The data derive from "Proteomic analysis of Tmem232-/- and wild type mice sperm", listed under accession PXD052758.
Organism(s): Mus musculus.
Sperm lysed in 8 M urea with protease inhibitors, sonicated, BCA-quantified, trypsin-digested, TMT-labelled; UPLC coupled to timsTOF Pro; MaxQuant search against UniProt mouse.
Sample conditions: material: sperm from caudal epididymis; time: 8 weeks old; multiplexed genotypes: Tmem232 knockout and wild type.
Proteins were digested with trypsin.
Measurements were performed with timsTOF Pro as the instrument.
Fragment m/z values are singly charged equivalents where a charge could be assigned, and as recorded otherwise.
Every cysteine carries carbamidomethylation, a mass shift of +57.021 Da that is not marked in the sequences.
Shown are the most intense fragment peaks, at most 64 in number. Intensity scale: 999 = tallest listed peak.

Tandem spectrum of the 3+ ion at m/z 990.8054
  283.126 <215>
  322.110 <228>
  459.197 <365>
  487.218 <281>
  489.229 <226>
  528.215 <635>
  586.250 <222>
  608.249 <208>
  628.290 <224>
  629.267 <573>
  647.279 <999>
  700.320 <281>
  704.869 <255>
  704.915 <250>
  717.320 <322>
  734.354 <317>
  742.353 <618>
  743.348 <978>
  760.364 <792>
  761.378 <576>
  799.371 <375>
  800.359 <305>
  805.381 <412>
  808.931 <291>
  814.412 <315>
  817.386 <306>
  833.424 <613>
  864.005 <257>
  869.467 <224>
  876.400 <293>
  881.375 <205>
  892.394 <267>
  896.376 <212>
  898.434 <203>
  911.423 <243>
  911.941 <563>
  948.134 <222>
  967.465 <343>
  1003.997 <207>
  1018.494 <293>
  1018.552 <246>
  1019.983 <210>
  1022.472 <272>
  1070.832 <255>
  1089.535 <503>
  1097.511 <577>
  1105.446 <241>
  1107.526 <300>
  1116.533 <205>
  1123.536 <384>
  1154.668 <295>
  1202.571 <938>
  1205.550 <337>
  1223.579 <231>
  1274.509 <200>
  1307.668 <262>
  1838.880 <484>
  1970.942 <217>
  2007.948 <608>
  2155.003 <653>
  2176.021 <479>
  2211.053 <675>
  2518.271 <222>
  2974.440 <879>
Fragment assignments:
ion	m/z
y7	892.394
y10	1202.571
y16(2+)	911.423
y18(2+)	1003.997
y20	2211.053
b4	459.197
b6	647.279
b7	760.364
b8	817.386
y20-NH3(2+)	1097.511
b5-H2O	528.215
b6-H2O	629.267
b7-H2O	742.353
b7-NH3	743.348
b8-H2O	799.371
b8-NH3	800.359
Match: ASNWSTIGFGQGQGYTINVPWNQTGMR
Estimated confidence: 90%
PTMs: none
Molecular formula: C131H192N38O40S
Calculated mass: 2969.3879 Da
Species: Mus musculus
Residues the ladder does not order: A1-W4, S5-T6, G10-Q11, G12-I17, N18-P20, W21-R27